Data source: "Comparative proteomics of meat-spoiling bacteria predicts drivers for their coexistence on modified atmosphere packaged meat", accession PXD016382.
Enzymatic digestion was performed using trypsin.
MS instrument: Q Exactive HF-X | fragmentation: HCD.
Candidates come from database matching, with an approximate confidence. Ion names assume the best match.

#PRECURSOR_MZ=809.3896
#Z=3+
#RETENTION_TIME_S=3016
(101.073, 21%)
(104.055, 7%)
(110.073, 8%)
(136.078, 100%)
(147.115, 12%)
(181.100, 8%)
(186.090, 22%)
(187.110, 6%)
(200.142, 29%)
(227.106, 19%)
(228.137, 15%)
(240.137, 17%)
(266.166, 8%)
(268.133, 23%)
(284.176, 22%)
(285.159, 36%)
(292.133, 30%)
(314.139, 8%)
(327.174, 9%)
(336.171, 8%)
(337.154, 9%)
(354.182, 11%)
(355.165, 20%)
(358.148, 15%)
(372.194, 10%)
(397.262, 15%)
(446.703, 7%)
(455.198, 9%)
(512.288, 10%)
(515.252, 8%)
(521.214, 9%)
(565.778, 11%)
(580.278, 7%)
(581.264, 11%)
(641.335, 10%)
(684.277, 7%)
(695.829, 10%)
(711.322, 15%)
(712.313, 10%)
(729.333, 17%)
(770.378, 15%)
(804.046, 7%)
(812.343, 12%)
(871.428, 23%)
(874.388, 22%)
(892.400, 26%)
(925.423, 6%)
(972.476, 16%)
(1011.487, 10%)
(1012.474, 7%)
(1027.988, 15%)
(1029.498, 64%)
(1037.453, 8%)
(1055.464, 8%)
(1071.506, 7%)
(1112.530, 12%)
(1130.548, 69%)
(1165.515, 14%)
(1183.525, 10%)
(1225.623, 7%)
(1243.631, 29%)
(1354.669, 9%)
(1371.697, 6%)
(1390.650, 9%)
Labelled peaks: 147.115 y1; 284.176 y2; 397.262 y3; 512.288 y4; 641.335 y5; 770.378 y6; 871.428 y7; 972.476 y8; 1029.498 y9; 515.252 y9^2+; 1130.548 y10; 565.778 y10^2+; 1243.631 y11; 1371.697 y12; 1027.988 y17^2+; 1071.506 y18^2+; 186.090 b2; 285.159 b3; 372.194 b4; 729.333 b7; 892.400 b8; 1055.464 b9; 1183.525 b10; 266.166 y2-H2O; 1011.487 y9-H2O; 1012.474 y9-NH3; 1112.530 y10-H2O; 1225.623 y11-H2O; 1354.669 y12-NH3; 268.133 b3-NH3; 354.182 b4-H2O; 355.165 b4-NH3; 580.278 b6-H2O; 581.264 b6-NH3; 711.322 b7-H2O; 712.313 b7-NH3; 874.388 b8-H2O; 1037.453 b9-H2O; 1165.515 b10-H2O; 101.073 a1; 187.110 internal VS; 227.106 internal PE; 292.133 internal YQ; 314.139 internal SPE; 358.148 internal PEM; 455.198 internal YYQ; 521.214 internal PEMY; 684.277 internal PEMYY; 812.343 internal PEMYYQ; 104.055 Imm-M; 110.073 Imm-H; 136.078 Imm-Y
Candidates: {"QGVSPEMYYQLTGTTEEDLHK": "99%"}
PTMs: none | Precursor mass error: +14.9 ppm | Intensity explained: 87% | Backbone bonds with an ion: 17 of 20 | Protein: Trigger factor (tig, A0A4R9CHU2) | Protein positions: 327-347 | Taxon: Carnobacterium divergens | Precursor neutral mass: 2425.147 Da | Residues the ladder does not order: Q1-G2, P5-M7